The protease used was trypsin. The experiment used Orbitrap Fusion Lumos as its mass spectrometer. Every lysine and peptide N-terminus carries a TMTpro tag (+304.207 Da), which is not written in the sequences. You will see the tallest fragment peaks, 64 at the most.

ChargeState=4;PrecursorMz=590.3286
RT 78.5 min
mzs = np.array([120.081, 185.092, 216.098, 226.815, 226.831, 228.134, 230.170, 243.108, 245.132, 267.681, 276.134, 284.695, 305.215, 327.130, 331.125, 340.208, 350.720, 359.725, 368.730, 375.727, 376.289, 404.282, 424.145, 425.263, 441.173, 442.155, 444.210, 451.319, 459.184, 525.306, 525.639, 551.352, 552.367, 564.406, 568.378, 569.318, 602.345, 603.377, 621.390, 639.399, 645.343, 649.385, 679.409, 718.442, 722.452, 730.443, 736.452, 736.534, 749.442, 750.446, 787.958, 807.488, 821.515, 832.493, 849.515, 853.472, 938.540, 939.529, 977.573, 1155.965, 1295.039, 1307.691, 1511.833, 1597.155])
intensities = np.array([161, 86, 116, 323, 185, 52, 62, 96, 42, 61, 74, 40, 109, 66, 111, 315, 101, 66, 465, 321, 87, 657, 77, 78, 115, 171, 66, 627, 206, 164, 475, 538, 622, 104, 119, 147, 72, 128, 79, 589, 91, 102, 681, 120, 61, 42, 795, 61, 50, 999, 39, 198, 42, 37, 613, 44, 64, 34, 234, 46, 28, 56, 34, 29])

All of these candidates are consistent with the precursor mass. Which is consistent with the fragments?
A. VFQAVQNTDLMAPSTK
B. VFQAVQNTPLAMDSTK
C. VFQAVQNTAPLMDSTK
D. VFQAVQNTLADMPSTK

Pick A, VFQAVQNTDLMAPSTK. Matched ions (b and y): 13 for A, 9 for B, 9 for C and 11 for D.

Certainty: 99%
Assigned peaks: immonium F at 120.081; int. PS at 185.092; int. NT at 216.098; int. VQ at 228.134; int. QN at 243.108; int. LM at 245.132; y2-H2O(2+) at 267.681; int. FQ at 276.134; intact tag at 305.215; int. NTD at 331.125; y4-H2O(2+) at 359.725; y4(2+) at 368.730; a1 at 376.289; b1 at 404.282; int. NTDL at 444.210; y1 at 451.319; int. QNTD at 459.184; b2 at 551.352; y2 at 552.367; y3-H2O at 621.390; y3 at 639.399; b3 at 679.409; y4-H2O at 718.442; a4 at 722.452; y4 at 736.452; b4 at 750.446; y5 at 807.488; a5 at 821.515; b5-NH3 at 832.493; b5 at 849.515; b6 at 977.573; b9 at 1307.691